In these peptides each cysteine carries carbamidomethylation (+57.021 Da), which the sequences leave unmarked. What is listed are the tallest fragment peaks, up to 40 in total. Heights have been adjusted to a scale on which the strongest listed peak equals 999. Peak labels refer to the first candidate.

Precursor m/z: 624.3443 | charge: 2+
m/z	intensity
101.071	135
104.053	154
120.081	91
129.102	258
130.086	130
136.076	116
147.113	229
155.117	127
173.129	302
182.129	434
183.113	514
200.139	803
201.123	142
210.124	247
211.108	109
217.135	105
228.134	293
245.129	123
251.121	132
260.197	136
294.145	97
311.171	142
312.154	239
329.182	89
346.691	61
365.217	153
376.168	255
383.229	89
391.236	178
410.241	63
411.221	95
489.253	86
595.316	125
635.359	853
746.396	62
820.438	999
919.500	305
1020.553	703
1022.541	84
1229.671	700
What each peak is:
ion	m/z
y(1) +K	147.113
y(2) +L	260.197
y(3) +M	391.236
y(5) +PF	635.359
y(7) +GQ	820.438
y(8) +V	919.500
y(9) +T	1020.553
b(2) +QV	228.134
b(3) +T	329.182
y(1)-H2O	129.102
y(1)-NH3	130.086
y(6)-NH3	746.396
b(2)-H2O	210.124
b(2)-NH3	211.108
b(3)-H2O	311.171
b(3)-NH3	312.154
b(4)-H2O	410.241
b(4)-NH3	411.221
b(6)-H2O	595.316
a(1)	101.071
a(2)	200.139
internal VT-CO	173.129
internal VT-H2O	183.113
internal VT	201.123
internal PF-CO	217.135
internal PF	245.129
internal PFM	376.168
internal PFML	489.253
Imm-M	104.053
Imm-F	120.081
Rank 1: QVTVGQPFMLK 0.99
Chemical formula: C57H94N14O15S | Mass error: -0.3 ppm | From protein: Neuroglian (NEMVEDRAFT_v1g240518, A7RT95) | Species: Nematostella vectensis | Residues whose order the peaks leave open: Q1-V2, G5-Q6, P7-F8

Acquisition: Source species: Nematostella vectensis. The digest was prepared with trypsin. The measurements were made on Q Exactive. Fragments with a clear isotope pattern were recalculated as singly charged ions.